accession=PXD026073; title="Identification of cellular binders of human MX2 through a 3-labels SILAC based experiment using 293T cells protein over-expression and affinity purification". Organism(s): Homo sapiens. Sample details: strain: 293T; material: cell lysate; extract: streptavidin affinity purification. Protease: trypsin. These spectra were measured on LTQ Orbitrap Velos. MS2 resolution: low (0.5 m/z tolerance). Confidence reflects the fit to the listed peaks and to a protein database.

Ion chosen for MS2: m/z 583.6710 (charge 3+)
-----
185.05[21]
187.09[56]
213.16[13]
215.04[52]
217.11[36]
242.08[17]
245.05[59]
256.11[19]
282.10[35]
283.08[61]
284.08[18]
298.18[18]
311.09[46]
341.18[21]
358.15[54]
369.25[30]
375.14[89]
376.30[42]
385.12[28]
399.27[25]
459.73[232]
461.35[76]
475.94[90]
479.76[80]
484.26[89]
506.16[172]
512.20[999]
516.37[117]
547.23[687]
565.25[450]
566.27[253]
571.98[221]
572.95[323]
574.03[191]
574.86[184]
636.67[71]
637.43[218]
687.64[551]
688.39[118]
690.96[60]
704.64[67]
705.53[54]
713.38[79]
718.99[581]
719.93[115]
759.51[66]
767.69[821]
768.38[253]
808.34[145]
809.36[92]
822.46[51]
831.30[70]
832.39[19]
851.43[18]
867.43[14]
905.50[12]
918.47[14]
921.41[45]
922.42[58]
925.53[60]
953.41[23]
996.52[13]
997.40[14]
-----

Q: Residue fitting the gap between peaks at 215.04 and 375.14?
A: Gap of 160.10 observed, consistent with residue mass 160.03 for cysteine (C) with carbamidomethylation.

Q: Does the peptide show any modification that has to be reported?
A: Yes. Modification(s): carbamidomethylation on C3, a SILAC label on K11 and a heavy SILAC label on R15.

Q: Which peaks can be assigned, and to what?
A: a2 at 187.09, b2 at 215.04, b3 at 375.14, y8^2 at 459.73, b4 at 475.94, b9-H2O^2 or y13^3 at 512.20, y9^2 at 516.37, y10^2 at 572.95, y11^2 at 637.43, y12^2 at 687.64, y13^2 at 767.69, b7 at 831.30, b7 M+1 at 832.39

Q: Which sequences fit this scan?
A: DVC(cam)TELLPLIK(+4)PQGR(+6) [99%]